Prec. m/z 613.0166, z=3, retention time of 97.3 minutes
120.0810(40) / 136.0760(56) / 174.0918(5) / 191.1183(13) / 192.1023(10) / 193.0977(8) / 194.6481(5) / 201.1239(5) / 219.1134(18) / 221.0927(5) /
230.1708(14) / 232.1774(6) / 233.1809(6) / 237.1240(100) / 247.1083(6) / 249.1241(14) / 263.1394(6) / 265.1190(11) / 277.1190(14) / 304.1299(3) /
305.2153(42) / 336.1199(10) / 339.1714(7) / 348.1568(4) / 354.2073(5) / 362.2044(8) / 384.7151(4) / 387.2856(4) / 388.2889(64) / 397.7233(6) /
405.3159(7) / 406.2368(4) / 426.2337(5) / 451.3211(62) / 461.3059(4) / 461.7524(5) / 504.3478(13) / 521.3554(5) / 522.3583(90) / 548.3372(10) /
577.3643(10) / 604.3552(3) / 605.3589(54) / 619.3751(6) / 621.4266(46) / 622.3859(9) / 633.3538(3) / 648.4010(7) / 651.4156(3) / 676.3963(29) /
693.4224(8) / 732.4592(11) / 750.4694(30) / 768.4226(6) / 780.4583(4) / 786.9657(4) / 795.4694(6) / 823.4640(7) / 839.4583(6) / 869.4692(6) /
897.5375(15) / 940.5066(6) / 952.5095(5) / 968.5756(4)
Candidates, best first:
1. TYGDK(tmtpro)AFEVAK(tmtpro)	high, 99%
Mods: a TMTpro tag on K5 and a TMTpro tag on K11
Molecular formula: C72[13C]14H135N15[15N]4O24
Error: +0.1 ppm
Intensity explained: 76%
Backbone bonds with an ion: 7 of 10
Source protein: Glycerol-3-phosphate dehydrogenase, mitochondrial (Gpd2, Q64521)
Residues: 500-510
Precursor neutral mass: 1836.028 Da
Residues whose order the peaks leave open: T1-Y2, G3-K5
Ion assignments:
y(1): 451.3211
y(2): 522.3583
y(3): 621.4266
y(4): 750.4694
y(5): 897.5375
y(6): 968.5756
y(9)^2+: 786.9657
b(2): 265.1190
b(5): 869.4692
b(6): 940.5066
y(2)-H2O: 504.3478
y(4)-H2O: 732.4592
b(2)-H2O: 247.1083
b(3)-H2O: 304.1299
b(5)-H2O^2+: 426.2337
b(6)-H2O^2+: 461.7524
a(2): 237.1240
int. AF-CO: 191.1183
int. YG-CO: 193.0977
int. AF: 219.1134
int. YG: 221.0927
int. FE-CO: 249.1241
int. FE: 277.1190
int. YGD: 336.1199
int. AFE: 348.1568
int. DK(tmtpro): 548.3372
int. GDK(tmtpro): 605.3589
int. DK(tmtpro)A: 619.3751
int. K(tmtpro)AF: 651.4156
int. GDK(tmtpro)A: 676.3963
int. YGDK(tmtpro): 768.4226
int. K(tmtpro)AFE: 780.4583
imm. F: 120.0810
imm. Y: 136.0760
intact tag: 305.2153

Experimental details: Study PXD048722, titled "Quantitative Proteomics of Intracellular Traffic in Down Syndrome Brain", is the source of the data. Biological source: Mus musculus. Sample details: strain: Ts65Dn x B6C3F1 offspring; material: cerebral cortex synaptic fraction; extract: Triton-insoluble synaptic fraction. The protease used was trypsin. Run on Orbitrap Fusion.